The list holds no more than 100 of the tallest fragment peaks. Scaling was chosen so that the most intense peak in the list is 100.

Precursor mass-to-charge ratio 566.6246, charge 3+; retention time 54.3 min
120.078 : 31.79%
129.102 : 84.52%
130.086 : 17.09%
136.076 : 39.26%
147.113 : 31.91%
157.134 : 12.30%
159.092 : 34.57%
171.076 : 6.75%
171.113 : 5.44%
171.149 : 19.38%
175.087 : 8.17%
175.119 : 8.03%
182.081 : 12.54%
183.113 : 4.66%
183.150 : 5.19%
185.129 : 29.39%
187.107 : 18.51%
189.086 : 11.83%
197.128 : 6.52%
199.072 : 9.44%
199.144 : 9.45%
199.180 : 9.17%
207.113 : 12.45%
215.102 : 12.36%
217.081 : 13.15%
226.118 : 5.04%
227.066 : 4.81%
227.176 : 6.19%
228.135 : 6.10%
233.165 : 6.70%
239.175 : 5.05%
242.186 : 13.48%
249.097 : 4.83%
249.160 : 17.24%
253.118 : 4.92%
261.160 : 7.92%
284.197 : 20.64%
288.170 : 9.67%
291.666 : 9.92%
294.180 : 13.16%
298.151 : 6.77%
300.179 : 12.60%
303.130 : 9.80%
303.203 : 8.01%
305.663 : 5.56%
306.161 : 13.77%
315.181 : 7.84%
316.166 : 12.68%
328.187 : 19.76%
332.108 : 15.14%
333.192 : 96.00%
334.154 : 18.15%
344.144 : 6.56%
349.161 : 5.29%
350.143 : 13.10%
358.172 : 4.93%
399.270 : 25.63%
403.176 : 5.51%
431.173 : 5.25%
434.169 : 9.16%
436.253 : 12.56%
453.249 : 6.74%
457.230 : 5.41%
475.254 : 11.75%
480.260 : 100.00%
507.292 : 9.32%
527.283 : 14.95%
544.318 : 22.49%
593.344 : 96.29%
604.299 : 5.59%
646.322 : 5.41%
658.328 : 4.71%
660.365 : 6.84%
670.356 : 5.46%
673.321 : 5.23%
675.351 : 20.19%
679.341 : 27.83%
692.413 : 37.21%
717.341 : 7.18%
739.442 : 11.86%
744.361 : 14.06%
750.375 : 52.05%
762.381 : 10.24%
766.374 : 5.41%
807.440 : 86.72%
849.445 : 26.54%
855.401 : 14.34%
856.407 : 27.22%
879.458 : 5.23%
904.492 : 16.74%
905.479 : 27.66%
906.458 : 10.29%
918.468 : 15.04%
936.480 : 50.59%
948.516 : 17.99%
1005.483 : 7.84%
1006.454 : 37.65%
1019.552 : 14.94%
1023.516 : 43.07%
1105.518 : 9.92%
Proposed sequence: LKSTNMSEDVLFWK 0.99
Mods: none | Elemental formula: C77H120N18O23S | Precursor neutral mass: 1696.852 Da | Order not shown by the fragments: L1-K2, S3-M6
Annotation: y1 (147.113) | y2 (333.192) | y3 (480.260) | y4 (593.344) | y5 (692.413) | y6 (807.440) | y7 (936.480) | y8 (1023.516) | b2 (242.186) | b6 (675.351) | b7 (762.381) | b9 (1006.454) | b10 (1105.518) | y1-H2O (129.102) | y1-NH3 (130.086) | y2-H2O (315.181) | y2-NH3 (316.166) | y7-H2O (918.468) | b5-NH3 (527.283) | b6-NH3 (658.328) | ST-H2O internal (171.076) | DV-CO internal (187.107) | ST internal (189.086) | SE-H2O internal (199.072) | DV internal (215.102) | SE internal (217.081) | LF-CO internal (233.165) | LF internal (261.160) | STN internal (303.130) | FW-CO internal (306.161) | DVL internal (328.187) | SED internal (332.108) | FW internal (334.154) | EDV internal (344.144) | STNM internal (434.169) | EDVL internal (457.230) | DVLF internal (475.254) | imm W (159.092)

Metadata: Organism of origin: Sordaria macrospora. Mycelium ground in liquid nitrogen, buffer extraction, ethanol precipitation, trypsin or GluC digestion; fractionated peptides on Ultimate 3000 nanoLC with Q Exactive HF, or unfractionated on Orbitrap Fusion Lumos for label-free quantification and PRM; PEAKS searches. The sample: strain: R19027 (wild type); genotype: wild type; genome: PRJNA391581; material: mycelium; time: 7 days; medium: BMM liquid medium; method: trypsin digestion, pH 8. Digestion enzyme: trypsin.